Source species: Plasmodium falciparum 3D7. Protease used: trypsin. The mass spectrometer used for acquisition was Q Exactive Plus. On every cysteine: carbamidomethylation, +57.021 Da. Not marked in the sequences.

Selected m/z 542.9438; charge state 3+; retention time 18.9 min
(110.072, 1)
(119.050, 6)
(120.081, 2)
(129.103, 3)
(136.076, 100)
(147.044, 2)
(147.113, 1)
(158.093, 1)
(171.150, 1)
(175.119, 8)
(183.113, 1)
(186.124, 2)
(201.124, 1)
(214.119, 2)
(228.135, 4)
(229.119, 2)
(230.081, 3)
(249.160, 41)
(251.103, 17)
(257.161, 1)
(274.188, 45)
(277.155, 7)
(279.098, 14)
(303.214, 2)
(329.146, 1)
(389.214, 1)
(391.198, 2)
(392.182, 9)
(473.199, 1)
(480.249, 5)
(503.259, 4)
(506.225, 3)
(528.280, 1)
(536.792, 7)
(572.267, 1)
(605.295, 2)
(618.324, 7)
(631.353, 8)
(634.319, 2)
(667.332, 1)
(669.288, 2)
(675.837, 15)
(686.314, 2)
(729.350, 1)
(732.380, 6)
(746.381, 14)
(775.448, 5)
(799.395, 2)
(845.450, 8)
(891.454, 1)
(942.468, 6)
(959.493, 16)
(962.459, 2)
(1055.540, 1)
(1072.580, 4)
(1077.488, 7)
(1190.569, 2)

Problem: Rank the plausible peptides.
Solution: YLDYLNVDKNDVR
Reliability: 0.99
Lower-ranked matches: none found

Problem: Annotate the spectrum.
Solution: 136.076 is imm. Y | 274.188 is y2 | 249.160 is a2 | 251.103 is DY-CO internal | 959.493 is y8 | 675.837 is y11++ | 279.098 is DY internal | 746.381 is y6 | 392.182 is b3 | 631.353 is y5 | 845.450 is y7 | 175.119 is y1 | 618.324 is y10++ | 536.792 is y9++ | 277.155 is b2 | 732.380 is y12++ | 942.468 is y8-NH3 | 480.249 is y8++ | 1072.580 is y9 | 228.135 is LN internal | 503.259 is y4 | 506.225 is DYLN internal | 186.124 is NV-CO internal | 229.119 is LD internal | 214.119 is NV internal | 391.198 is YLN internal | 1055.540 is y9-NH3 | 201.124 is LD-CO internal | 473.199 is DKND internal | 257.161 is y2-NH3 | 729.350 is y6-NH3 | 389.214 is y3 | 158.093 is y1-NH3 | 528.280 is y9-NH3++ | 329.146 is NVD internal

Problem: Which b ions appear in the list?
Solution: b2 and b3.

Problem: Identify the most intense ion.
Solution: The m/z 136.076 peak is imm. Y, meaning the immonium ion of tyrosine.